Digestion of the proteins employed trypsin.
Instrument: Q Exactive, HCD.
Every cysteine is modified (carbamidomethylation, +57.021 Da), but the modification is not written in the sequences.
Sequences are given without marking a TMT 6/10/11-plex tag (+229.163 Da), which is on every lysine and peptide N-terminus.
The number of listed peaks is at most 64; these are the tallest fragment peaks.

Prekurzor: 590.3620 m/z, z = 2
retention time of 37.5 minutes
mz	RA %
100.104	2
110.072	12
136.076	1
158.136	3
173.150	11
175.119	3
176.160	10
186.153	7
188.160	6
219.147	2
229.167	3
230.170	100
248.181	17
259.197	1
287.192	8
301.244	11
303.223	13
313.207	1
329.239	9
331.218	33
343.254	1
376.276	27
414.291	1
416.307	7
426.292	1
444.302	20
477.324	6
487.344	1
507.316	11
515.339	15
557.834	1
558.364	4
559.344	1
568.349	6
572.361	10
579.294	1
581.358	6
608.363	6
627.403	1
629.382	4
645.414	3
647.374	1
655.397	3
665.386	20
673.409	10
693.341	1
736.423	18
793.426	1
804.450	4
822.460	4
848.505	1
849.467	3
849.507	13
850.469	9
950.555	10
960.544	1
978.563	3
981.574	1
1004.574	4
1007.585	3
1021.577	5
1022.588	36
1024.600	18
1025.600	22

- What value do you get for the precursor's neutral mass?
  The m/z less the proton mass (1.00728), all multiplied by 2, is 1178.709 Da.

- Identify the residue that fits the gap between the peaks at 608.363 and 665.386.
  That is a gap of 57.023, so it matches glycine (G) (residue mass 57.021).

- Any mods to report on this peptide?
  No, none to report.

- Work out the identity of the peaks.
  {"376.28": "y1", "507.32": "y2", "608.36": "y3", "665.39": "y4", "736.42": "y5", "849.51": "y6", "331.22": "b1", "444.30": "b2", "515.34": "b3", "572.36": "b4", "673.41": "b5", "804.45": "b6", "647.37": "y4-H2O", "426.29": "b2-H2O", "655.40": "b5-H2O", "303.22": "a1", "416.31": "a2", "487.34": "a3", "645.41": "a5", "581.36": "p-H2O 2+", "230.17": "tag ion"}

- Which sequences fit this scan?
  TLAGTMK
Est. probability: 0.99